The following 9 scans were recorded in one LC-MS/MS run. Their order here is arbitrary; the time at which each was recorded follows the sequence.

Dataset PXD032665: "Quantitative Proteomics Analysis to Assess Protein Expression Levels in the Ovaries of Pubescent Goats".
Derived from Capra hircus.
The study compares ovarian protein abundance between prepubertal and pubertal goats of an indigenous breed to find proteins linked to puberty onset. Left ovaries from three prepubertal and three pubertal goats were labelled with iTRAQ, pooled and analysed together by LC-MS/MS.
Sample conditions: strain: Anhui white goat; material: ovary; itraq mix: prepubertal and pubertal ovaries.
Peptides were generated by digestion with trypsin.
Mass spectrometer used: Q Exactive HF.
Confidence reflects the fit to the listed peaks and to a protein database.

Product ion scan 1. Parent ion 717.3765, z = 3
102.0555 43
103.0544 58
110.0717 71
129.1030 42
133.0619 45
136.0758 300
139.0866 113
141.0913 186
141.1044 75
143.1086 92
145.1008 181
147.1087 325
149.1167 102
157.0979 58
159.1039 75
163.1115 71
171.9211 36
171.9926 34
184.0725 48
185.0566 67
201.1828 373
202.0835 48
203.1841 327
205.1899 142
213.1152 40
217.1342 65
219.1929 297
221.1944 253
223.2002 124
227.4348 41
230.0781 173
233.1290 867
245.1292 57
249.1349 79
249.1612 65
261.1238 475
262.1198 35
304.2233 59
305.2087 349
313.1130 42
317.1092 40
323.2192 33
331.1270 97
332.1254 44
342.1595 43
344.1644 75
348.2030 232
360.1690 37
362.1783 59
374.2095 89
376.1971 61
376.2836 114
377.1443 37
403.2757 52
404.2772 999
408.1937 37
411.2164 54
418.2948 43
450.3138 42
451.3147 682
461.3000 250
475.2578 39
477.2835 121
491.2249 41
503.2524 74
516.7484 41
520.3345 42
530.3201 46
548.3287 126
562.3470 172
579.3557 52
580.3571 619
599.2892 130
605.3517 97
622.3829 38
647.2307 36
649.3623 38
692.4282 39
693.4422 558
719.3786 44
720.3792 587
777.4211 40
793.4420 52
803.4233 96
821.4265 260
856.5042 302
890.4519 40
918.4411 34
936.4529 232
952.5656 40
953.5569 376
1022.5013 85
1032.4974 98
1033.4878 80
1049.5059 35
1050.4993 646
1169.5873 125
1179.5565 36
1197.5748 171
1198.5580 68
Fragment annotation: y1 +K[iTRAQ8plex] at 451.3147; y2 +E at 580.3571; y3 +L at 693.4422; y4 +Y at 856.5042; y5 +P at 953.5569; y5++ at 477.2835; b1 +[iTRAQ8plex]-V at 404.2772; b2 +G at 461.3000; b3 +S at 548.3287; b4 +G at 605.3517; b5 +D at 720.3792; b6 +T at 821.4265; b7 +N[Deamidated] at 936.4529; b8 +N at 1050.4993; y2-H2O at 562.3470; b3-H2O at 530.3201; b6-H2O at 803.4233; b7-H2O at 918.4411; b9-H2O at 1179.5565; a1 at 376.2836; a3 at 520.3345; a8 at 1022.5013; internal FP-CO at 217.1342; internal N[Deamidated]N at 230.0781; internal PY-CO at 233.1290; internal FP at 245.1292; internal PY at 261.1238; internal NF at 262.1198; internal GSGD at 317.1092; internal N[Deamidated]NF at 377.1443; Imm-E at 102.0555; Imm-Y at 136.0758; tag ion at 305.2087
Best match: [iTRAQ8plex]-VGSGDTN[Deamidated]NFPYLEK[iTRAQ8plex], 95%
Eluted at 43.0 min

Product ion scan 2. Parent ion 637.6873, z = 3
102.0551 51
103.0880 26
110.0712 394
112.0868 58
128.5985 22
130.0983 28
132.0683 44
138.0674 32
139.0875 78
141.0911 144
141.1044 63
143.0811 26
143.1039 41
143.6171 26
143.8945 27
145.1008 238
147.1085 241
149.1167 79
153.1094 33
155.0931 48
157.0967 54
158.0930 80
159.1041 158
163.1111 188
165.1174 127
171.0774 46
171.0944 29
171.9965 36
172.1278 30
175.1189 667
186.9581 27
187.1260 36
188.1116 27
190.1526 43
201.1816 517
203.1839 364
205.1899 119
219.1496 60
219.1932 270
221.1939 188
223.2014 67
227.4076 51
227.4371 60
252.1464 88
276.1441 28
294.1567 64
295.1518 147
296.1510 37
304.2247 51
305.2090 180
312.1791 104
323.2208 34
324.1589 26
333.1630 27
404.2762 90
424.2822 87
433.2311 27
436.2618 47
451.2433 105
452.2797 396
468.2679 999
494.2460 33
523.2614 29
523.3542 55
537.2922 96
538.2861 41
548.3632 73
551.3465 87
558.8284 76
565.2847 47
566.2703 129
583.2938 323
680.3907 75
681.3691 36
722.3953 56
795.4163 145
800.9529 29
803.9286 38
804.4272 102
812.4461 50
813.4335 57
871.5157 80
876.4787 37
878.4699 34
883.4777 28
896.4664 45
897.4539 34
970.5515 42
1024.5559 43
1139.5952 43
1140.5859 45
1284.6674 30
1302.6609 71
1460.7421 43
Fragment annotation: y1 +R at 175.1189; y2 +H at 312.1791; y4 +GV at 468.2679; y5 +N[Deamidated] at 583.2938; y7++ +TK[iTRAQ8plex] at 558.8284; b1 +[iTRAQ8plex]-F at 452.2797; b2 +V at 551.3465; b3 +E at 680.3907; b4 +D at 795.4163; b5 +T at 896.4664; b7++ +K[iTRAQ8plex]N[Deamidated] at 722.3953; y1-NH3 at 158.0930; y2-NH3 at 295.1518; y4-NH3 at 451.2433; y5-NH3 at 566.2703; a1 at 424.2822; a2 at 523.3542; internal GV at 157.0967; internal GVH at 294.1567; Imm-E at 102.0551; Imm-H at 110.0712; Imm-R-NH3 at 112.0868
Best match: [iTRAQ8plex]-FVEDTK[iTRAQ8plex]N[Deamidated]GVHR, 99%
Eluted at 27.1 min

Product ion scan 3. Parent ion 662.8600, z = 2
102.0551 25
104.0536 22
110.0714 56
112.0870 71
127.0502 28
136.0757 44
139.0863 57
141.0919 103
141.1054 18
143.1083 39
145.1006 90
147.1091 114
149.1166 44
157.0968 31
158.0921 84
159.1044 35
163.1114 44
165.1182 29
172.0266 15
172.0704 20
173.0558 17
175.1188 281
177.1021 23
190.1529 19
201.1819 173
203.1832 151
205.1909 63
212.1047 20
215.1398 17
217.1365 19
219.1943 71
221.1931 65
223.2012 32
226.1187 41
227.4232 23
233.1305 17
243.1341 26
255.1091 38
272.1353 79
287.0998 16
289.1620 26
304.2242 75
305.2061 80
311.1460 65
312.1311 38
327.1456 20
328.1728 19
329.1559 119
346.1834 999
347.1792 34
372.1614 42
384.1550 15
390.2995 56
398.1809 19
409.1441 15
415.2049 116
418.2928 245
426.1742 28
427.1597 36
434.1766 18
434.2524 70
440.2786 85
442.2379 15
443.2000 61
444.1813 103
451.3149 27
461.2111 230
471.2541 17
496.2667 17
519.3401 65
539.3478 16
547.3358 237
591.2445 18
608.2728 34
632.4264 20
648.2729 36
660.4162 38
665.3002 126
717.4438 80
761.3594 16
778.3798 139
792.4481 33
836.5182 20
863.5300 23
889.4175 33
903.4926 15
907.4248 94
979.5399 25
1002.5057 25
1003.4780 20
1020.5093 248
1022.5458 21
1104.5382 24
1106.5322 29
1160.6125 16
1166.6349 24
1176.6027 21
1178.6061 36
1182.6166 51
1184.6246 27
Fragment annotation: y1 +R at 175.1188; y2 +N at 289.1620; y3 +G at 346.1834; y4 +N[Deamidated] at 461.2111; y5 +F at 608.2728; y6 +G at 665.3002; y7 +I at 778.3798; y8 +E at 907.4248; b1 +[iTRAQ8plex]-L at 418.2928; b2 +E at 547.3358; b3 +I at 660.4162; b4 +G at 717.4438; b6 +FN[Deamidated] at 979.5399; y1-NH3 at 158.0921; y2-NH3 at 272.1353; y3-H2O at 328.1728; y3-NH3 at 329.1559; y4-H2O at 443.2000; y4-NH3 at 444.1813; y5-NH3 at 591.2445; y6-NH3 at 648.2729; y7-NH3 at 761.3594; y8-H2O at 889.4175; a1 at 390.2995; a2 at 519.3401; a3 at 632.4264; internal GN at 172.0704; internal N[Deamidated]G at 173.0558; internal EI-CO at 215.1398; internal EI at 243.1341; internal N[Deamidated]GN at 287.0998; Imm-E at 102.0551; Imm-R-NH3 at 112.0870
Best match: [iTRAQ8plex]-LEIGFN[Deamidated]GNR, 99%
Eluted at 42.1 min

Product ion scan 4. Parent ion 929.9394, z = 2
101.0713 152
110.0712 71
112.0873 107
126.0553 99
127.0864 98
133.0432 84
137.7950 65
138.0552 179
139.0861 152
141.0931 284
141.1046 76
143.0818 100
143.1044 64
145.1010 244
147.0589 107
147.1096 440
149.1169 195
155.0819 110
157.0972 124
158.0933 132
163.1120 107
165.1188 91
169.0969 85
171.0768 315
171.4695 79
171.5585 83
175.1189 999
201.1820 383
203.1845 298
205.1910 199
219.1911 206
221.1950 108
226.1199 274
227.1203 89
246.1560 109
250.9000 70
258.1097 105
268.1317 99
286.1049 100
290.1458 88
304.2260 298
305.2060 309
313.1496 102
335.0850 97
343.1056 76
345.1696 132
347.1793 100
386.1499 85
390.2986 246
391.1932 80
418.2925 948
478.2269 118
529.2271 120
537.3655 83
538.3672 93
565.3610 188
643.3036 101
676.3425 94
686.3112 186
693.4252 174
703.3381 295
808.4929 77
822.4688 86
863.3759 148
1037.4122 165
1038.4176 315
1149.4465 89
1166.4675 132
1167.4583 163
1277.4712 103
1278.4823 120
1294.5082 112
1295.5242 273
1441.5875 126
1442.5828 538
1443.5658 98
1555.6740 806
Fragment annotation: y1 +R at 175.1189; y2 +D at 290.1458; y3 +T at 391.1932; y4 +S at 478.2269; y6 +PQ at 703.3381; y7 +C[Carbamidomethyl] at 863.3759; y8 +C[Propionamide] at 1037.4122; y9 +E at 1166.4675; y10 +Q at 1294.5082; y11 +F at 1441.5875; b1 +[iTRAQ8plex]-L at 418.2925; b2 +F at 565.3610; b3 +Q at 693.4252; b4 +E at 822.4688; y1-NH3 at 158.0933; y6-NH3 at 686.3112; y9-NH3 at 1149.4465; a1 at 390.2986; a2 at 537.3655; internal PQS at 313.1496; internal C[Carbamidomethyl]PQ at 386.1499; internal PQSTD at 529.2271; Imm-Q at 101.0713; Imm-R-NH3 at 112.0873; Imm-C(cam) at 133.0432
Best match: [iTRAQ8plex]-LFQEC[Propionamide]C[Carbamidomethyl]PQSTDR, 90%
Eluted at 36.0 min

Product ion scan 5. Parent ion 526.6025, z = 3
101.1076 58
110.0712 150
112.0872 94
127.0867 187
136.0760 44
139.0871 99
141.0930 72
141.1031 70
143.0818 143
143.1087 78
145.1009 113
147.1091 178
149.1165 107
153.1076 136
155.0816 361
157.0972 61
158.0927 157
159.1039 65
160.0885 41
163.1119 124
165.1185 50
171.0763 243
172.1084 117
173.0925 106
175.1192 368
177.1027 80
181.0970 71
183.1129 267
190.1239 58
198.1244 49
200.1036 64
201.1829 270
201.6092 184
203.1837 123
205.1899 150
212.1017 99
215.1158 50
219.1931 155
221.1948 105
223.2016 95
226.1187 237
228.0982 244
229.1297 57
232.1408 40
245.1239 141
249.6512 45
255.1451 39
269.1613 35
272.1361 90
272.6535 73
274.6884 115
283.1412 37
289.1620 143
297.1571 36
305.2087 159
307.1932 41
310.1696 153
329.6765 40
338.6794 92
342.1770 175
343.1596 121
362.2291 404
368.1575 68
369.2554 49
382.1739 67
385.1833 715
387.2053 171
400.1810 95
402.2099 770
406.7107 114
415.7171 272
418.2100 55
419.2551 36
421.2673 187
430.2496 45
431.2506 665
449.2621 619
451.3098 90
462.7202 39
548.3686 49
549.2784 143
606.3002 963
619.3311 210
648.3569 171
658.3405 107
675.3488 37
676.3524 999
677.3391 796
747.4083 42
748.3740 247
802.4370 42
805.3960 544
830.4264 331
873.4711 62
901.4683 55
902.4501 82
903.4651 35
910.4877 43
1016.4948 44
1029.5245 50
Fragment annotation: y1 +R at 175.1192; y2 +G at 232.1408; y3 +G at 289.1620; y4 +P[Oxidation] at 402.2099; y4++ at 201.6092; y5 +F at 549.2784; y6 +G at 606.3002; y7 +A at 677.3391; y8 +A at 748.3740; y9 +G at 805.3960; y10 +P at 902.4501; y12 +GG at 1016.4948; b2 +[iTRAQ8plex]-GS at 449.2621; b4 +P[Oxidation]G at 619.3311; b5 +G at 676.3524; b7 +PG at 830.4264; b8 +A at 901.4683; b10 +AG at 1029.5245; y1-NH3 at 158.0927; y2-NH3 at 215.1158; y3-NH3 at 272.1361; y4-NH3 at 385.1833; b2-H2O at 431.2506; b5-H2O at 658.3405; a2 at 421.2673; a7 at 802.4370; a8 at 873.4711; internal GP-CO at 127.0867; internal AA at 143.0818; internal GP at 155.0816; internal P[Oxidation]G at 171.0763; internal GAA at 200.1036; internal GGP at 212.1017; internal PGA at 226.1187; internal P[Oxidation]GG at 228.0982; internal GPGA at 283.1412; internal PGAA at 297.1571; internal P[Oxidation]GGPG at 382.1739; Imm-R-NH3 at 112.0872
Best match: [iTRAQ8plex]-GSP[Oxidation]GGPGAAGFP[Oxidation]GGR, 90%
Eluted at 24.6 min

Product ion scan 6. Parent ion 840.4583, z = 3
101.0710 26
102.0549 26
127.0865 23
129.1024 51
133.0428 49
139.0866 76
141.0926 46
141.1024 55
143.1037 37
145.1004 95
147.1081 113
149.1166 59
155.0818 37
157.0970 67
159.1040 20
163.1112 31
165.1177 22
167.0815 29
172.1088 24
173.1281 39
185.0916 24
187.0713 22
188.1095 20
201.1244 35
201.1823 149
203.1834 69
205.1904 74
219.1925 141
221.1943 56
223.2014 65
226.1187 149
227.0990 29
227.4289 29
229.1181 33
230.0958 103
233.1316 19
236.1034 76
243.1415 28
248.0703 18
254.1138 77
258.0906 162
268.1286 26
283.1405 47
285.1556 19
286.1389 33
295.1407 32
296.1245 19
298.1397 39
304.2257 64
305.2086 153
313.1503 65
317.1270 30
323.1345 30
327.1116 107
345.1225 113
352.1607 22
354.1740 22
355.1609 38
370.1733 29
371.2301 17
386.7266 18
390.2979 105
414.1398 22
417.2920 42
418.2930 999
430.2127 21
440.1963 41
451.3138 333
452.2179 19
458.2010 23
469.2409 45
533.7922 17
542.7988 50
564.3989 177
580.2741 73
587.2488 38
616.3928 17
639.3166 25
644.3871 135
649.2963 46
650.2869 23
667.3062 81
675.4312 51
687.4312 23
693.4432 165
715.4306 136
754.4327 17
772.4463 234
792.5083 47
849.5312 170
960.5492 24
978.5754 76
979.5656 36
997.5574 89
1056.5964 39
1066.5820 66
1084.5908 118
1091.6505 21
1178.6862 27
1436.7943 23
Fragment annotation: y1 +K[iTRAQ8plex] at 451.3138; y2 +I at 564.3989; y3 +E at 693.4432; y4 +V at 792.5083; y5 +G at 849.5312; y6 +E at 978.5754; y7 +L at 1091.6505; y8 +S at 1178.6862; b1 +[iTRAQ8plex]-L at 418.2930; b3 +PE at 644.3871; b4 +A at 715.4306; b5 +G at 772.4463; b7 +PQ at 997.5574; b8 +S at 1084.5908; y3-H2O at 675.4312; y6-H2O at 960.5492; b5-H2O at 754.4327; b8-H2O at 1066.5820; a1 at 390.2979; a3 at 616.3928; a4 at 687.4312; a8 at 1056.5964; internal GP-CO at 127.0865; internal GV-CO at 129.1024; internal GP at 155.0818; internal GV at 157.0970; internal SP-H2O at 167.0815; internal SL-CO at 173.1281; internal SP at 185.0916; internal EG at 187.0713; internal SL at 201.1244; internal PQ at 226.1187; internal PE at 227.0990; internal VE at 229.1181; internal PC[Carbamidomethyl]-CO at 230.0958; internal C[Carbamidomethyl]S at 248.0703; internal PC[Carbamidomethyl] at 258.0906; internal EGV-H2O at 268.1286; internal GPQ at 283.1405; internal EGV at 286.1389; internal PQS-H2O at 295.1407; internal PEA at 298.1397; internal PQS at 313.1503; internal SPC[Carbamidomethyl]-H2O at 327.1116; internal SPC[Carbamidomethyl] at 345.1225; internal AGPQ at 354.1740; internal PEAG at 355.1609; internal PC[Carbamidomethyl]SL at 458.2010; internal PC[Carbamidomethyl]SLE at 587.2488; Imm-Q at 101.0710; Imm-E at 102.0549; Imm-C(cam) at 133.0428; tag ion at 305.2086
Best match: [iTRAQ8plex]-LPEAGPQSPC[Carbamidomethyl]SLEGVEIK[iTRAQ8plex], 99%
Eluted at 45.3 min

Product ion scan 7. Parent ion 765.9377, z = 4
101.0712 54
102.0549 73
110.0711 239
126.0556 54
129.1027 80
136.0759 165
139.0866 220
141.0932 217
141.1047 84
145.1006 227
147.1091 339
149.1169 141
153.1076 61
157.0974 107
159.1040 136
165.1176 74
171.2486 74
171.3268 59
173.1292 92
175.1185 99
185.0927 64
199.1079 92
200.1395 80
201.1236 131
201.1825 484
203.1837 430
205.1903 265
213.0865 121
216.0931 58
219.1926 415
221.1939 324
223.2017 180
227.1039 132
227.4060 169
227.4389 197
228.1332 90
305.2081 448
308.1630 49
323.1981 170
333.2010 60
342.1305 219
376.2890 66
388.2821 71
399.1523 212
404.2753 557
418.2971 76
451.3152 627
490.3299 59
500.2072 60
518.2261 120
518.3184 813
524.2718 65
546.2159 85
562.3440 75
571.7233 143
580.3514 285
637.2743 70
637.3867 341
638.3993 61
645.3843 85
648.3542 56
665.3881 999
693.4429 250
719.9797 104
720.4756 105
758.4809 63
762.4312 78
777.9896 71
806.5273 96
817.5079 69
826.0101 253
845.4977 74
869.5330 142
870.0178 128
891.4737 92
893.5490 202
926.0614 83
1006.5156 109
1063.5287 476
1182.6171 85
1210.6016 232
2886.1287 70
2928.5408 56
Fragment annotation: y1 +K[iTRAQ8plex] at 451.3152; y2 +E at 580.3514; y3 +L at 693.4429; y4 +L at 806.5273; y5 +S at 893.5490; y7++ +K[iTRAQ8plex]L at 719.9797; y9++ +PD at 826.0101; y10++ +S at 869.5330; y11++ +L at 926.0614; b1 +[iTRAQ8plex]-V at 404.2753; b2 +N at 518.3184; b3 +F at 665.3881; b4 +P at 762.4312; b5 +E at 891.4737; b6 +N[Deamidated] at 1006.5156; b7 +G at 1063.5287; b8 +F at 1210.6016; y2-H2O at 562.3440; y9-NH3++ at 817.5079; b3-NH3 at 648.3542; a1 at 376.2890; a2 at 490.3299; a3 at 637.3867; internal SP-CO at 157.0974; internal LS-CO at 173.1292; internal SP at 185.0927; internal LS at 201.1236; internal PD at 213.0865; internal PEN[Deamidated]GF at 546.2159; internal PDK[iTRAQ8plex] at 645.3843; internal PDK[iTRAQ8plex]LS at 845.4977; Imm-E at 102.0549; tag ion at 305.2081; y7++ 13C at 720.4756
Best match: [iTRAQ8plex]-VNFPEN[Deamidated]GFLSPDK[iTRAQ8plex]LSLLEK[iTRAQ8plex], 98%
Eluted at 55.9 min

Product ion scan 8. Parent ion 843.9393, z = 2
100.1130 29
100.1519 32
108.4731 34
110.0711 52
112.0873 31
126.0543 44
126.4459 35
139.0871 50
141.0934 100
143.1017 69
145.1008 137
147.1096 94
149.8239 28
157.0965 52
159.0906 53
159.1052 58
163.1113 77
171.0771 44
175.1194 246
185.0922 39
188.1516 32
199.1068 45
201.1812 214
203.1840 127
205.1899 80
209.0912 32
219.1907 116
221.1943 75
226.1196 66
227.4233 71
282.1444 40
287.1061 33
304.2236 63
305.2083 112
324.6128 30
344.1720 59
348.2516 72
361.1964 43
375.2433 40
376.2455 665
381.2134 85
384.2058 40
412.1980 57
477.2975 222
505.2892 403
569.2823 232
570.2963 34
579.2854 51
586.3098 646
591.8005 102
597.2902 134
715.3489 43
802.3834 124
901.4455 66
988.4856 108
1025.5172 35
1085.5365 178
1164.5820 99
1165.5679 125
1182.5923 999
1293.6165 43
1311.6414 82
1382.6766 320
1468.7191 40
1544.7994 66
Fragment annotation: y1 +R at 175.1194; y2 +W at 361.1964; y5 +PGA at 586.3098; y6 +E at 715.3489; y7 +S at 802.3834; y8 +V at 901.4455; y9 +S at 988.4856; y10 +P at 1085.5365; y11 +P at 1182.5923; y11++ at 591.8005; y12 +E at 1311.6414; b1 +[iTRAQ8plex]-A at 376.2455; b2 +E at 505.2892; y2-NH3 at 344.1720; y5-NH3 at 569.2823; y11-H2O at 1164.5820; y11-NH3 at 1165.5679; y12-H2O at 1293.6165; a1 at 348.2516; a2 at 477.2975; internal PS-CO at 157.0965; internal PS at 185.0922; internal PGA at 226.1196; internal PPS at 282.1444; internal PPSV at 381.2134; internal PGAW at 412.1980; internal PPSVSE at 597.2902; Imm-R-NH3 at 112.0873; Imm-W at 159.0906
Best match: [iTRAQ8plex]-AEPPSVSEPGAWR, 99%
Eluted at 35.7 min

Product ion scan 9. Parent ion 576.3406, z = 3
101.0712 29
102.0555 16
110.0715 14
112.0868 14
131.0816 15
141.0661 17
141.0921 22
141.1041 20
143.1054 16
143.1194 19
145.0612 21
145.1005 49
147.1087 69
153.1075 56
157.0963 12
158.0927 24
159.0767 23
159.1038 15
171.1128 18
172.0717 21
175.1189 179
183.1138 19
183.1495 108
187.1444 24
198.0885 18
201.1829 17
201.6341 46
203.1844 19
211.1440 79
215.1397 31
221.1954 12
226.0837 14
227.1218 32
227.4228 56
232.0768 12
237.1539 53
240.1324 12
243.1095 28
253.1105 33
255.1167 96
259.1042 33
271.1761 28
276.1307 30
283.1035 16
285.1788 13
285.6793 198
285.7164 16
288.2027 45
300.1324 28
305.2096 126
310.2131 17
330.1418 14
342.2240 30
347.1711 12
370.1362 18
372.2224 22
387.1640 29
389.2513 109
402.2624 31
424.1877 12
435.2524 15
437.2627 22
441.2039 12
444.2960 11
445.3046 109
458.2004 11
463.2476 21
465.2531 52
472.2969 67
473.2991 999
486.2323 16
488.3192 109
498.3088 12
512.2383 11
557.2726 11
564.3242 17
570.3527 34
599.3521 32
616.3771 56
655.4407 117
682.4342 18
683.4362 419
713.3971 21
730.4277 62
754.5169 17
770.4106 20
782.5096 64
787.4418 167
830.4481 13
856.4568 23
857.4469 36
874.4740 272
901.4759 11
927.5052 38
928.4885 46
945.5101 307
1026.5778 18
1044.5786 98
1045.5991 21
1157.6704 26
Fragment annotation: y1 +R at 175.1189; y2 +L at 288.2027; y3 +T at 389.2513; y4 +V at 488.3192; y5 +Q at 616.3771; y6 +N at 730.4277; y7 +G at 787.4418; y8 +S at 874.4740; y9 +A at 945.5101; y10 +V at 1044.5786; y11 +L at 1157.6704; b1 +[iTRAQ8plex]-P at 402.2624; b2 +A at 473.2991; b3 +P at 570.3527; b4 +L at 683.4362; b5 +V at 782.5096; y1-NH3 at 158.0927; y2-NH3 at 271.1761; y3-NH3 at 372.2224; y5-NH3 at 599.3521; y6-NH3 at 713.3971; y7-NH3 at 770.4106; y8-H2O at 856.4568; y8-NH3 at 857.4469; y9-H2O at 927.5052; y9-NH3 at 928.4885; y10-H2O at 1026.5778; a2 at 445.3046; a4 at 655.4407; a5 at 754.5169; internal AS-CO at 131.0816; internal AS-H2O at 141.0661; internal VA-CO at 143.1194; internal SG at 145.0612; internal AS at 159.0767; internal VA at 171.1128; internal GN at 172.0717; internal PL-CO at 183.1495; internal TL-CO at 187.1444; internal PL at 211.1440; internal TL at 215.1397; internal NQ at 243.1095; internal SGN at 259.1042; internal GNQ at 300.1324; internal PLV at 310.2131; internal ASGN at 330.1418; internal SGNQ at 387.1640; Imm-Q at 101.0712; Imm-R-NH3 at 112.0868
Best match: [iTRAQ8plex]-PAPLVASGNQVTLR, 99%
Eluted at 39.9 min